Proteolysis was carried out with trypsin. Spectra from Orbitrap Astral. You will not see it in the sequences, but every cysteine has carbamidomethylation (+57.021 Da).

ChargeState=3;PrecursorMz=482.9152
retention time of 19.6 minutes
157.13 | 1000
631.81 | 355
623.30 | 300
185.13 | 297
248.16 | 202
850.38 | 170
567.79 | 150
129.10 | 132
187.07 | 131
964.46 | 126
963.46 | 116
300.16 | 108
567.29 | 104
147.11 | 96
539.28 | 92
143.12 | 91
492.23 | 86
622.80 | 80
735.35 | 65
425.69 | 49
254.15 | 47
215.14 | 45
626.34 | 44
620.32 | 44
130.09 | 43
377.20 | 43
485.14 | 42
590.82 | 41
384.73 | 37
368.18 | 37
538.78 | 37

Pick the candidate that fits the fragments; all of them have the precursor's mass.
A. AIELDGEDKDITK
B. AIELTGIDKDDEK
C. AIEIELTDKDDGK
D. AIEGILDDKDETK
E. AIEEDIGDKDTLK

Option D: AIEGILDDKDETK.

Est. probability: 99%
Fragment annotation: {"147.11": "y1", "248.16": "y2", "377.20": "y3", "492.23": "y4", "620.32": "y5", "735.35": "y6", "368.18": "y6(2+)", "850.38": "y7", "425.69": "y7(2+)", "963.46": "y8", "538.78": "y9(2+)", "567.29": "y10(2+)", "631.81": "y11(2+)", "185.13": "b2", "129.10": "y1-H2O", "130.09": "y1-NH3", "622.80": "y11-H2O(2+)", "157.13": "a2", "187.07": "internal-EG", "300.16": "internal-IEG", "964.46": "y8+i"}